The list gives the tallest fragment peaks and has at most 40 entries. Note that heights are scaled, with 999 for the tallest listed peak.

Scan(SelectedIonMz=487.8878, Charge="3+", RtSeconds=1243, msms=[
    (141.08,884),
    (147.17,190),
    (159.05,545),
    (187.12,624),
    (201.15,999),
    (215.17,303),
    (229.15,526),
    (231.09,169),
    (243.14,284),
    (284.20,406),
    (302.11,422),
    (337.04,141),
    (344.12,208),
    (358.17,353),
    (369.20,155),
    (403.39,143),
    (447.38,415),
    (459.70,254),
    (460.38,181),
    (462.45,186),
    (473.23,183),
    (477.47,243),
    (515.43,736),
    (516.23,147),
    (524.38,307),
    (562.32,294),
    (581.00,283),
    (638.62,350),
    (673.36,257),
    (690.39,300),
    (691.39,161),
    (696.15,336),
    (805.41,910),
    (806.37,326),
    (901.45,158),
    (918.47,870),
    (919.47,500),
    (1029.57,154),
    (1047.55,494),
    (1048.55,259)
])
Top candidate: ADDLELDQDYHK
ID confidence: high
Elemental formula: C62H92N16O25
Bonds covered: 11 of 11
Protein match: Peptidase S74 domain-containing protein (Ccel_1519, B8I245)
Position in protein: 18-29
Fragment annotation:
y1 147.17
y2 284.20
y3 447.38
y4 562.32
y5 690.39
y6 805.41
y6 2+ 403.39
y7 918.47
y7 2+ 459.70
y8 1047.55
y8 2+ 524.38
y10 2+ 638.62
y11 2+ 696.15
b2 187.12
b3 302.11
y5-NH3 673.36
y7-NH3 901.45
a2 159.05
y9 2+ or b10-H2O 2+ 581.00
y5 isotope 691.39
y6 isotope 806.37
y7 isotope 919.47
y8 isotope 1048.55

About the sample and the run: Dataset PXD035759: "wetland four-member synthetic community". Sample conditions: organism: Ruminiclostridium cellulolyticum + Desulfovibrio vulgaris + Methanospirillum hungatei + Methanosaeta concilii; strain: H10 + Hildenborough + JF-1 + GP6; material: cells (quad-culture cell pellet); medium: modified VM medium with 10 g/L cellulose. The digestion used trypsin. For these measurements the instrument was LTQ Orbitrap Elite and fragmentation was done by HCD. Low-resolution MS/MS; allow 0.5 m/z on fragment masses.